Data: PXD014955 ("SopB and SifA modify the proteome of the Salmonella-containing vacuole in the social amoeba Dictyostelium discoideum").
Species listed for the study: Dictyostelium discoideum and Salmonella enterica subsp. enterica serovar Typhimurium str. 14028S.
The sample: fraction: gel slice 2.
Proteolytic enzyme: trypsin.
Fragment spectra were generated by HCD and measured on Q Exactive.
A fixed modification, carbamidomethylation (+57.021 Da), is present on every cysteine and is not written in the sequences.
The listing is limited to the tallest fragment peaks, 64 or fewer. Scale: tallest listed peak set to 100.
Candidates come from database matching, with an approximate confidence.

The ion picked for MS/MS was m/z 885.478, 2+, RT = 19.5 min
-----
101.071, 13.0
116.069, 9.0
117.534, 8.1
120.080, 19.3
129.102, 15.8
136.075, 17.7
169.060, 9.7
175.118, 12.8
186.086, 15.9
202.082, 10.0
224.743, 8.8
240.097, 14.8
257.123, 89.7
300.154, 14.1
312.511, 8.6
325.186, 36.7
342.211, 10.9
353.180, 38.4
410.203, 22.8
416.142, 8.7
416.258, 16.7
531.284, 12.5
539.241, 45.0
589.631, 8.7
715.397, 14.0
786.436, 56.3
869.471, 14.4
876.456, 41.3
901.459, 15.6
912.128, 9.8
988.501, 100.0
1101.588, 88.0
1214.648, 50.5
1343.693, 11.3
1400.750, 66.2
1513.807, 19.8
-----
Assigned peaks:
- y1 +R, 175.12
- y3 +QI, 416.26
- y4 +D, 531.28
- y6 +AI, 715.40
- y7 +A, 786.44
- y8 +D, 901.46
- y9 +S, 988.50
- y10 +L, 1101.59
- y11 +I, 1214.65
- y12 +E, 1343.69
- y13 +G, 1400.75
- y14 +I, 1513.81
- b2 +QG, 186.09
- b3 +A, 257.12
- b9, 869.47
- b2-NH3, 169.06
- b3-NH3, 240.10
- b4-NH3, 353.18
- b5-NH3, 410.20
- b6-NH3, 539.24
- a1, 101.07
- parent-H2O^2+, 876.46
- internal IGE, 300.15
Putative peptide: QGAIGEILSDAAIDQIR
Match probability: 0.90
Molecular formula: C75H128N22O27
Calculated mass: 1768.9319 Da
Protein match: Talin-A (talA, P0CE95)
Position in protein: 1917-1933
Observed mass: 1768.941 Da